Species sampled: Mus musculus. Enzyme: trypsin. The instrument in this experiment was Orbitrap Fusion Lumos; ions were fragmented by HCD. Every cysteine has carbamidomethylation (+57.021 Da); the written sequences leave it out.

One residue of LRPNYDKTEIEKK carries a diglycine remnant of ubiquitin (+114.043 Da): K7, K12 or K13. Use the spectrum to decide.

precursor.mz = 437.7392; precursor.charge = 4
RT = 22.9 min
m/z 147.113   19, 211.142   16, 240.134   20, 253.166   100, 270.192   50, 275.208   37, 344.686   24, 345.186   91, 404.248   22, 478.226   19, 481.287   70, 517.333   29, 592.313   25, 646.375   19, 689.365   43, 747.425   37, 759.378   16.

K7 accounts for y2 at 275.208, y4 at 517.333 and y6 at 747.425, which K12 cannot do. There is a fit between y2 at 275.208, y4 at 517.333 and y6 at 747.425 and K7, and none between y2 at 275.208, y4 at 517.333 and y6 at 747.425 and K13. K7 is the site: LRPNYDK(gg)TEIEKK.

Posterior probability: 0.99
Labelled peaks:
  147.113 y1
  253.166 b2-17
  270.192 b2
  275.208 y2
  404.248 y3
  481.287 b4
  517.333 y4
  646.375 y5
  747.425 y6
  759.378 b6